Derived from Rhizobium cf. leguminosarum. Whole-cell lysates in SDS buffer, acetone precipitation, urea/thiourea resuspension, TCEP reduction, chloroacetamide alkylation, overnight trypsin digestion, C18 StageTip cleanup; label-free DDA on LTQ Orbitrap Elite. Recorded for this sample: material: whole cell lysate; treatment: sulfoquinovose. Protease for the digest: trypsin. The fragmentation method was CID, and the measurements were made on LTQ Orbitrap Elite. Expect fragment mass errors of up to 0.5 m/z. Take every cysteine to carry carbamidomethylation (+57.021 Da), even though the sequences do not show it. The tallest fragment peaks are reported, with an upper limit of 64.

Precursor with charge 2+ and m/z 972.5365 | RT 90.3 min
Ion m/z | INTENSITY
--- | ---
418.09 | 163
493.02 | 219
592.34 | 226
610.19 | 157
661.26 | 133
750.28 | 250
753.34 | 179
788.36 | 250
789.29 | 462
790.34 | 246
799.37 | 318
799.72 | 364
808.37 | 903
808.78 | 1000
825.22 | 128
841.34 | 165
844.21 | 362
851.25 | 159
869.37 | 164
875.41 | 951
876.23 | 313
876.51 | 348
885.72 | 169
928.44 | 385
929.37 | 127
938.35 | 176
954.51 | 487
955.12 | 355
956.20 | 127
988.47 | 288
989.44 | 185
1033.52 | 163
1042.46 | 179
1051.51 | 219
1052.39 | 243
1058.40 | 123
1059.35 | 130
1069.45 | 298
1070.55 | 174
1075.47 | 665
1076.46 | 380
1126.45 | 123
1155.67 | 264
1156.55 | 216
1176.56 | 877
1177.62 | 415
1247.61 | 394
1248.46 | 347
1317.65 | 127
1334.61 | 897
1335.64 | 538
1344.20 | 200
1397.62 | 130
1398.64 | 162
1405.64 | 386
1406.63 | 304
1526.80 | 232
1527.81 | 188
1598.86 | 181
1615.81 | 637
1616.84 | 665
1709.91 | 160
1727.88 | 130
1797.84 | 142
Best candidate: GVTAPIASATSLSQLESLAK
Probability: 99%
Modifications: none
Molecular formula: C84H146N22O30
Matched intensity: 65%
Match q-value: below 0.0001
Fragment annotation: y4 = 418.09, b7-H2O = 592.34, b7 = 610.19, b9-H2O = 750.28, y7 = 788.36, y16++ = 808.78, y17++ = 844.21, b10 = 869.37, y8 = 875.41, y8 iso1 = 876.23, b11-H2O = 938.35, y9 = 988.47, y9 iso1 = 989.44, b12-H2O = 1051.51, y10-NH3 = 1058.40, b12 = 1069.45, b12 iso1 = 1070.55, y10 = 1075.47, y10 iso1 = 1076.46, b13 = 1156.55, y11 = 1176.56, y11 iso1 = 1177.62, y12 = 1247.61, y12 iso1 = 1248.46, y13-NH3 = 1317.65, y13 = 1334.61, y13 iso1 = 1335.64, b15 = 1397.62, y14 = 1405.64, y14 iso1 = 1406.63, b16 = 1526.80, b16 iso1 = 1527.81, y16-NH3 = 1598.86, y16 = 1615.81, y16 iso1 = 1616.84, b19 = 1797.84